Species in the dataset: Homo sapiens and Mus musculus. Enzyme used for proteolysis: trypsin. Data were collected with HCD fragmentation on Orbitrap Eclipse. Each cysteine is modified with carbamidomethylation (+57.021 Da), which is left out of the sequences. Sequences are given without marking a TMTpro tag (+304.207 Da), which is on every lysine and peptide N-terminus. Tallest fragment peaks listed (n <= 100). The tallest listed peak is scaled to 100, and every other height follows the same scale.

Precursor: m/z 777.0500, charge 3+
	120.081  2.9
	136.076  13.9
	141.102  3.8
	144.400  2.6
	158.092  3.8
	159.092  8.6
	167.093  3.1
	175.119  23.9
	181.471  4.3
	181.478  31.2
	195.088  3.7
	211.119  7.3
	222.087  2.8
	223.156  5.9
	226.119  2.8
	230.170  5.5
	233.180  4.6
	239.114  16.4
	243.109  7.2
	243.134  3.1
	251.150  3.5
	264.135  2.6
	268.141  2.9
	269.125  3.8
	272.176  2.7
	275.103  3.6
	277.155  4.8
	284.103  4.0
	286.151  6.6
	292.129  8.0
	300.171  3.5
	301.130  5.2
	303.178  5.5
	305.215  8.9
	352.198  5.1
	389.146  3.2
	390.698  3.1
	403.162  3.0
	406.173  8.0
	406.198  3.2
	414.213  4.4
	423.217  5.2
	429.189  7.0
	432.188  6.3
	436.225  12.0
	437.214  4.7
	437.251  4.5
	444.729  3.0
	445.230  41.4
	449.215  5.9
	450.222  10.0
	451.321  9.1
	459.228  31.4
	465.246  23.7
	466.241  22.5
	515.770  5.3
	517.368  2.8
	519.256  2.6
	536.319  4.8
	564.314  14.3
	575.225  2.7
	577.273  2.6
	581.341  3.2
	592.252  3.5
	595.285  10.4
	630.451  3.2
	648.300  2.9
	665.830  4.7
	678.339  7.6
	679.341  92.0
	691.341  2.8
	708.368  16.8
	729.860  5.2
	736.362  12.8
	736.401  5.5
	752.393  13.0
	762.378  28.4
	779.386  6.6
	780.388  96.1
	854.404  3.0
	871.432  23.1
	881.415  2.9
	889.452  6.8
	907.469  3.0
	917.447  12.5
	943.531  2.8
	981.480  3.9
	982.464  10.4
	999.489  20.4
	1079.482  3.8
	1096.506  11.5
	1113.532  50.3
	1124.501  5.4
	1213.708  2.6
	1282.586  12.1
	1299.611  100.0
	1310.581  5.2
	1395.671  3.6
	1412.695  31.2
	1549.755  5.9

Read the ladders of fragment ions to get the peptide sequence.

With a charge of 3+, the precursor at m/z 777.0500 amounts to 2328.128 Da as a neutral molecule.

In the y series, reading runs from the C-terminus and begins at water plus a proton (19.018):
y1 175.119: +156.101 = R
y2 303.178: +128.059 = Q
y3 466.241: +163.063 = Y
y4 595.285: +129.044 = E
y5 708.368: +113.083 = L/I
y6 871.432: +163.064 = Y
y7 999.489: +128.057 = Q
y8 1113.532: +114.043 = N
y9 1299.611: +186.079 = W
y10 1412.695: +113.084 = L/I
y11 1549.755: +137.060 = H
Step from the final y ion to the whole peptide (MH+): 779.38 = residues left unassigned

The b ions, taken from the N-terminus, build up from a proton (1.007):
b1 465.246: +464.239 = C(+57.02) with the terminal +304.21
b2 564.314: +99.068 = V
b3 679.341: +115.027 = D
b4 780.388: +101.047 = T
b5 917.447: +137.059 = H

Result: CVDTHIWNQYLEYQR, 2328.128 Da (calculated). The ladders do not distinguish L from I.

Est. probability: 99%
Fragment annotation:
- y1, 175.119
- y2, 303.178
- y3, 466.241
- y4, 595.285
- y5, 708.368
- y6, 871.432
- y7, 999.489
- y8, 1113.532
- y9, 1299.611
- y10, 1412.695
- y11, 1549.755
- b1, 465.246
- b2, 564.314
- b3, 679.341
- b4, 780.388
- b5, 917.447
- b5²⁺, 459.228
- b6²⁺, 515.770
- b8²⁺, 665.830
- b9²⁺, 729.860
- y1-NH3, 158.092
- y2-NH3, 286.151
- y3-NH3, 449.215
- y4-H2O, 577.273
- y5-NH3, 691.341
- y6-NH3, 854.404
- y7-H2O, 981.480
- y7-NH3, 982.464
- y8-NH3, 1096.506
- y9-NH3, 1282.586
- y10-NH3, 1395.671
- b4-H2O, 762.378
- b5-H2O²⁺, 450.222
- a1, 437.251
- a2, 536.319
- a4, 752.393
- a5, 889.452
- TH-CO internal, 211.119
- HI-CO internal, 223.156
- TH internal, 239.114
- NQ internal, 243.109
- LE internal, 243.134
- HI internal, 251.150
- QY-CO internal, 264.135
- IW-CO internal, 272.176
- YL internal, 277.155
- QY internal, 292.129
- IW internal, 300.171
- WN internal, 301.130
- THI internal, 352.198
- NQY internal, 406.173
- YLE internal, 406.198
- IWN internal, 414.213
- WNQ internal, 429.189
- NQYL internal, 519.256
- WNQY internal, 592.252
- Imm-Y, 136.076
- Imm-W, 159.092
- cleaved tag, 305.215